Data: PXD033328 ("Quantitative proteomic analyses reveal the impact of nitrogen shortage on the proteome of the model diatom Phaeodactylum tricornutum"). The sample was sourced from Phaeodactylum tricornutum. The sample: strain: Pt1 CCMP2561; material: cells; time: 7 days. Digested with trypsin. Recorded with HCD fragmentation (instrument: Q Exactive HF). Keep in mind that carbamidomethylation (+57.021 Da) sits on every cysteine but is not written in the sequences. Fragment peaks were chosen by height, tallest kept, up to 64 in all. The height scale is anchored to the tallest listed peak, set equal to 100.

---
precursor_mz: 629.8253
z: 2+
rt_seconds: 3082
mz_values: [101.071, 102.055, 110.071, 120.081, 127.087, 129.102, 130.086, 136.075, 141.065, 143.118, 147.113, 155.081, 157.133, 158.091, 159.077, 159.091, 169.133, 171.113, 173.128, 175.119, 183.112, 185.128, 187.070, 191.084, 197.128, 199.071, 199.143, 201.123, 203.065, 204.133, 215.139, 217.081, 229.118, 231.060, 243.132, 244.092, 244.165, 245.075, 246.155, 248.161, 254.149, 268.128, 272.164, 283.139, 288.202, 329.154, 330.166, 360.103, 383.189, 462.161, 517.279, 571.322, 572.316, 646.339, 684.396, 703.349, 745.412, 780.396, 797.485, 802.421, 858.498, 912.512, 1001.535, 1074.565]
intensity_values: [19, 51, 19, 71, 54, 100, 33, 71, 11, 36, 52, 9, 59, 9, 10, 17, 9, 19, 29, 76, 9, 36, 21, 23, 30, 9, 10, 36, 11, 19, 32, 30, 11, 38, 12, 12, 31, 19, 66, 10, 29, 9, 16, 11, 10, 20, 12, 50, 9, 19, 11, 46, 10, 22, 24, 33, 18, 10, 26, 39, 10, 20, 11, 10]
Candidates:
- M[Oxidation]AQDILPLDAR 0.99
Modifications: oxidation on M1 | Formula: C53H91N15O18S | Theoretical neutral mass: 1257.6387 Da | Cleavages seen: 6 of 10 | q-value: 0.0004 | Source protein: Uncharacterized protein (PTTT1_LOCUS7141, A0A8J9S0V5) | Protein's organism: Phaeodactylum tricornutum | Precursor neutral mass: 1257.636 Da | Order not shown by the fragments: M1-Q3, P7-D9
Peak annotations: 101.071 (imm. Q); 155.081 (b2-CH4SO); 158.091 (y1-NH3); 175.119 (y1); 191.084 (a2); 246.155 (y2); 283.139 (b3-CH4SO); 462.161 (b4); 571.322 (y5); 684.396 (y6); 797.485 (y7); 912.512 (y8)